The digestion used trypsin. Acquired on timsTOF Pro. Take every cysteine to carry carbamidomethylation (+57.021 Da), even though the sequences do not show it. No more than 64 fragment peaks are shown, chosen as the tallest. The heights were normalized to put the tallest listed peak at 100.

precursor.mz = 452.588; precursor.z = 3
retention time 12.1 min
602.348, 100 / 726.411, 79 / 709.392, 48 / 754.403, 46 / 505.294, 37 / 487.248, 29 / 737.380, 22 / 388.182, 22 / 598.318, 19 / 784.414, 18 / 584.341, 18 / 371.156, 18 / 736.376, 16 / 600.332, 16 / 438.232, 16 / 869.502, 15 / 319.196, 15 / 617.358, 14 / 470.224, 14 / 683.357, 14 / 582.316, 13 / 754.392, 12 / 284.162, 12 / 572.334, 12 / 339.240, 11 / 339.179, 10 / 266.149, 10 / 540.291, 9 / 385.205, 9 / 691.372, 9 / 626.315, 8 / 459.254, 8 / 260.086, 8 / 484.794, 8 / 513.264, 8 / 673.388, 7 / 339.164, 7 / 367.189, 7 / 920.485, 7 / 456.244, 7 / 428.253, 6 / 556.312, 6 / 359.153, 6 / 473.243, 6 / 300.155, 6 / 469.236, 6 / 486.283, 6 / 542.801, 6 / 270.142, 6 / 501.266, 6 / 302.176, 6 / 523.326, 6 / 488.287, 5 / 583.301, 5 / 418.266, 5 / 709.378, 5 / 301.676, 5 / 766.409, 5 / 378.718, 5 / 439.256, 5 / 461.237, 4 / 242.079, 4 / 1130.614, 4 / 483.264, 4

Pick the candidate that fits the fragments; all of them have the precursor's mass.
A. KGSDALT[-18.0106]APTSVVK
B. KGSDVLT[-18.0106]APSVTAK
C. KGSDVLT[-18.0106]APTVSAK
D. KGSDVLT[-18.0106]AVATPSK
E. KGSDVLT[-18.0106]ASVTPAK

B. Series b and y, matched ions: 2 for A, 13 for B, 11 for C, 10 for D and 10 for E.

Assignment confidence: fairly high
Ion assignments:
260.086 → GSD internal
301.676 → y6^2
302.176 → y3-17
319.196 → y3
339.164 → T[-18.0106]APS internal
359.153 → GSDV internal
371.156 → b4-17
378.718 → y8^2
385.205 → PSVT internal
388.182 → b4
418.266 → y4
456.244 → PSVTA internal
459.254 → a5
461.237 → b10-17^2
469.236 → b5-18
470.224 → b5-17
484.794 → y10^2
487.248 → b5
505.294 → y5
572.334 → a6
582.316 → b6-18
583.301 → b6-17
584.341 → y6-18
600.332 → b6
602.348 → y6
673.388 → y7
683.357 → b7
726.411 → a8
737.380 → b8-17
754.403 → b8
869.502 → y9
920.485 → b10-18